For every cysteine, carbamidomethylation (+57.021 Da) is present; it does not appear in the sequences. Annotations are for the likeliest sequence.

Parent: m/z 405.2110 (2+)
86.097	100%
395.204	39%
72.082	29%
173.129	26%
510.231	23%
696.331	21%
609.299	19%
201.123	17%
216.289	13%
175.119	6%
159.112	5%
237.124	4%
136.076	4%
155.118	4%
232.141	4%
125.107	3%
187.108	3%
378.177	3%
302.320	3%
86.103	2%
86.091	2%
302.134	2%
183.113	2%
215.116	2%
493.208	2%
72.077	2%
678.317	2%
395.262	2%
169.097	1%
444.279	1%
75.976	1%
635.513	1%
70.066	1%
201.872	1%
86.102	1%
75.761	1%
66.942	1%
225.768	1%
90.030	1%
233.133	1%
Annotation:
175.119	y1 +R
232.141	y2 +G
395.204	y3 +Y
510.231	y4 +D
609.299	y5 +V
696.331	y6 +S
201.123	b2 +LS
215.116	y2-NH3
378.177	y3-NH3
493.208	y4-NH3
678.317	y6-H2O
183.113	b2-H2O
173.129	a2
159.112	SV-CO internal
169.097	SV-H2O internal
187.108	SV internal
302.134	SVD internal
72.082	Imm-V
86.097	Imm-L/I
136.076	Imm-Y
Top candidate: LSVDYGR (confidence 99%)
Modifications: none | Formula: C35H56N10O12 | Intensity explained: 86% | Bonds covered: 6 of 6 | Organism: Giardia duodenalis | Order not fixed by the main ion series: none

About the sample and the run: The sample was prepared from Giardia duodenalis assemblage B. Recorded for this sample: strain: WBC6; material: trophozoites; genotype: wild type (untransfected); medium: modified TYI-S-33. Proteolytic enzyme: trypsin. Instrument used: Q Exactive HF. Fragmentation used: HCD.